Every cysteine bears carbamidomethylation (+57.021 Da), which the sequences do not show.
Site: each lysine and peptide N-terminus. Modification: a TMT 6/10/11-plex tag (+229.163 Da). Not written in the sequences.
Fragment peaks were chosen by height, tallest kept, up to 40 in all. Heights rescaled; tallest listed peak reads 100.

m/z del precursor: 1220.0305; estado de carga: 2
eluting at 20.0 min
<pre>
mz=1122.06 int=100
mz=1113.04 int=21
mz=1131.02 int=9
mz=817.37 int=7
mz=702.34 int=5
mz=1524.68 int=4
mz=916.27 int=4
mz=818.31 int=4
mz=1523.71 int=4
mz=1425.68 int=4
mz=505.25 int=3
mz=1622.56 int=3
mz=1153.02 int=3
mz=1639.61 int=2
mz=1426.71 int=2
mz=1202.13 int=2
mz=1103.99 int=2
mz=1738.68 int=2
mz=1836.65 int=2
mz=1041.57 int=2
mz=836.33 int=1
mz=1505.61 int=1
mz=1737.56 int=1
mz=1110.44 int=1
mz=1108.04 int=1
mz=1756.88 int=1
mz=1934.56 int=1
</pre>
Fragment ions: 505.25 = y_2 +EK, 916.27 = y_5 +S[+79.9663]ED, 1622.56 = y_11, 702.34 = b_2 +KD, 817.37 = b_3 +D, 1041.57 = b_5 +SH, 1523.71 = b_9, 1524.68 = y_11-H3PO4, 1639.61 = y_12-H3PO4, 1110.44 = b_6-H3PO4, 1425.68 = b_9-H3PO4, 1505.61 = b_9-H2O, 1836.65 = b_12-H3PO4, 1426.71 = b_9-H3PO4 M+1
Likeliest peptide: KDDSHS[+79.9663]AEDS[+79.9663]EDEK 85%; alternatively KDDS[+79.9663]HSAEDS[+79.9663]EDEK 5%
PTMs: phosphorylation on S6 and phosphorylation on S10
Elemental formula: C85[13C]12H156N21[15N]3O44P2
Calculated mass: 2438.0496 Da
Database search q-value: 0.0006
Protein: Nuclear ubiquitous casein and cyclin-dependent kinase substrate 1 (NUCKS1, Q9H1E3)
Residues: 70-83

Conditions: Sample species: Homo sapiens. The study examines how short (3 h) amino acid withdrawal remodels the phosphoproteome of cytosolic and nuclear fractions of HEK293T cells. Fractionated samples from fed and starved cells were combined by TMT labelling, enriched for phosphopeptides and split into high-pH fractions. Experimental condition: strain: HEK293T; material: cells; extract: phosphopeptide enrichment (Fe-NTA); fraction: 1. Digestion was done with trypsin. Instrument: Orbitrap Fusion Lumos (fragmentation by CID). Fragment m/z values are accurate only to about 0.5.